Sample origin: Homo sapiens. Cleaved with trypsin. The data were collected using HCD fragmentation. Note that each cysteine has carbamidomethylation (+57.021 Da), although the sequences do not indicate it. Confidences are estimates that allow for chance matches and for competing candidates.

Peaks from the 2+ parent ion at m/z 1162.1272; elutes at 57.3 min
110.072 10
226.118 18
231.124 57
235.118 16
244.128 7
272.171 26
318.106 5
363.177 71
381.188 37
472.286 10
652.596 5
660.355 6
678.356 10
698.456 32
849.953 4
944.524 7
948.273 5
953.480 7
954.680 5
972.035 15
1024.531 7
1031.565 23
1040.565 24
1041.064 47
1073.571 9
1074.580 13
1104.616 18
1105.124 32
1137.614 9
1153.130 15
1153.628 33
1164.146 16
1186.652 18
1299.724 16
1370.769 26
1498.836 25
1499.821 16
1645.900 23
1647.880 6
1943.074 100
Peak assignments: y2 at 272.171 | y4 at 472.286 | y6 at 698.456 | y8 at 944.524 | y9 at 1073.571 | y10 at 1186.652 | y11 at 1299.724 | y12 at 1370.769 | y13 at 1498.836 | y14 at 1645.900 | y17 at 1943.074 | y17 2+ at 972.035 | y18 2+ at 1040.565 | y19 2+ at 1104.616 | b2 at 244.128 | b3 at 381.188 | b6 at 678.356 | b8 at 953.480 | b9 at 1024.531 | b10 at 1137.614 | y18-H2O 2+ at 1031.565 | b2-H2O at 226.118 | b3-H2O at 363.177 | b6-H2O at 660.355 | precursor-H2O 2+ at 1153.130 | precursor-NH3 2+ at 1153.628 | int(HP) at 235.118 | Imm-H at 110.072 | y18 2+ M+1 at 1041.064 | y19 2+ M+1 at 1105.124
Match: DKHPSLFQALLEMDLLTVPR - confident, 99%
Mods: none; Formula: C105H171N27O30S; Monoisotopic mass: 2322.2406 Da; Mass error: -0.3 ppm; Intensity explained: 84%; Bonds covered: 13 of 19; From protein: Protein sel-1 homolog 3 (SEL1L3, Q68CR1); Order taken from the database: P4-L6, M13-D14, T17-V18, P19-R20